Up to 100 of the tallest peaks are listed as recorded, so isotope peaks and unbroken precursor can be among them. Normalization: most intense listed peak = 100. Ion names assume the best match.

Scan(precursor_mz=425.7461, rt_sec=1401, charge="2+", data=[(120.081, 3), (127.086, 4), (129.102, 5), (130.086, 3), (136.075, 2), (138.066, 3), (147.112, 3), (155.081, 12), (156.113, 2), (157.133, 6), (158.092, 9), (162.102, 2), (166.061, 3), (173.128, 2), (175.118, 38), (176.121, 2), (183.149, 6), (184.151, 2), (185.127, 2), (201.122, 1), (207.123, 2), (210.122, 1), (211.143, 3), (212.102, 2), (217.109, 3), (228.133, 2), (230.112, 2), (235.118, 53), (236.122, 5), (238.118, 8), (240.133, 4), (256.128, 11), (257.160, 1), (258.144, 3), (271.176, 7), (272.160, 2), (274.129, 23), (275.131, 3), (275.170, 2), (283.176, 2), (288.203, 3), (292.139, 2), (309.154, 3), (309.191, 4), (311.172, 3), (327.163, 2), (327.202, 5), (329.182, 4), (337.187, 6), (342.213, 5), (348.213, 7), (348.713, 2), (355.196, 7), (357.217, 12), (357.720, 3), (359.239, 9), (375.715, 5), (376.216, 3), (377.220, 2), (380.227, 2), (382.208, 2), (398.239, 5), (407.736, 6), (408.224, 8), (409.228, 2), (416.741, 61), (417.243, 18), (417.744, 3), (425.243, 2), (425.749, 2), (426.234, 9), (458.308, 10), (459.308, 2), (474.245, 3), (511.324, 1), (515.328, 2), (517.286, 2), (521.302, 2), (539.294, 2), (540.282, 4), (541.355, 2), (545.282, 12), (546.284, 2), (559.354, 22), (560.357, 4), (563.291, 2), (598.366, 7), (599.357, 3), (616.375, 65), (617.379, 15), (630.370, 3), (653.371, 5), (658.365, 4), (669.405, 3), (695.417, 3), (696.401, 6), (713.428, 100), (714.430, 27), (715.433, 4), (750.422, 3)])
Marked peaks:
175.118	y1
288.203	y2
359.239	y3
458.308	y4
559.354	y5
616.375	y6
713.428	y7
357.217	y7 2+
235.118	b2
292.139	b3
563.291	b6
158.092	y1-NH3
271.176	y2-NH3
342.213	y3-NH3
598.366	y6-H2O
695.417	y7-H2O
696.401	y7-NH3
348.213	y7-H2O 2+
217.109	b2-H2O
274.129	b3-H2O
474.245	b5-H2O
545.282	b6-H2O
658.365	b7-H2O
207.123	a2
416.741	precursor-H2O 2+
425.749	precursor 2+
127.086	internal-PG-CO
155.081	internal-PG
157.133	internal-AL-CO
173.128	internal-TV-CO
185.127	internal-AL
201.122	internal-TV
238.118	internal-PGT-H2O
240.133	internal-GTV-H2O
256.128	internal-PGT
258.144	internal-GTV
272.160	internal-TVA
329.182	internal-GTVA
355.196	internal-PGTV
426.234	internal-PGTVA
176.121	y1 iso1
236.122	b2 iso1
275.131	b3-H2O iso1
348.713	y7-H2O 2+ iso1
357.720	y7 2+ iso1
417.243	precursor-H2O 2+ iso1
417.744	precursor-H2O 2+ iso2
459.308	y4 iso1
546.284	b6-H2O iso1
560.357	y5 iso1
617.379	y6 iso1
714.430	y7 iso1
715.433	y7 iso2
Sequence: HPGTVALR (99%)
Molecular formula: C37H63N13O10
Monoisotopic mass: 849.4821 Da
Precursor mass error: -5.2 ppm
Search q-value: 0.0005
Source protein: Histone H3 (H3f4, A0A8I4SYN6)
Location: 43-50
Measured neutral mass: 849.478 Da
Specificity: one end was not made by the enzyme
Order not shown by the fragments: none

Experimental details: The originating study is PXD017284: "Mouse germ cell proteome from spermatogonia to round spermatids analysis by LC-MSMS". Species of origin: Mus musculus. Conditions of this sample: material: male germ cells; fraction: fraction 4. Proteins were proteolysed with trypsin. MS instrument: Q Exactive HF | fragmentation: HCD.